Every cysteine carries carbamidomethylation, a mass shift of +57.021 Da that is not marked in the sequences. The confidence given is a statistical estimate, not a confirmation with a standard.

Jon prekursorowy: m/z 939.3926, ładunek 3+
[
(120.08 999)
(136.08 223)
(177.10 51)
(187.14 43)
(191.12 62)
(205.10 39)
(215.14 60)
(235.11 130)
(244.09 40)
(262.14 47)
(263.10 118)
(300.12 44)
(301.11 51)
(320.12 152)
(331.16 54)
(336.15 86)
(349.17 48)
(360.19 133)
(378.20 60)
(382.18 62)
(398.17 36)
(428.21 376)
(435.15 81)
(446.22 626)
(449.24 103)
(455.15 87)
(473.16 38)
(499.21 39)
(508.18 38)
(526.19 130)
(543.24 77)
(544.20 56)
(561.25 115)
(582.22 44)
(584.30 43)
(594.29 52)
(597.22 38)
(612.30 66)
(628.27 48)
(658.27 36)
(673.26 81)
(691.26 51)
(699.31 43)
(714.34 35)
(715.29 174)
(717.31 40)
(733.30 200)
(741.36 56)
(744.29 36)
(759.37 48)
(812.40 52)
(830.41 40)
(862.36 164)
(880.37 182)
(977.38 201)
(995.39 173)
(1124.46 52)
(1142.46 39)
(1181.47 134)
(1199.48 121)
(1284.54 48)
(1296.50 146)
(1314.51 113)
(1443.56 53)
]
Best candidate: unknown
Neutral mass: 2815.156 Da

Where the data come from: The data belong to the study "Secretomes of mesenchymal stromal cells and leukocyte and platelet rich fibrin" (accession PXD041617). Sample species: Homo sapiens. Sample conditions: material: L-PRF conditioned medium; extract: conditioned medium, 3 kDa ultrafiltration. Digest: trypsin. Fragmentation: HCD; instrument: LTQ Orbitrap Elite.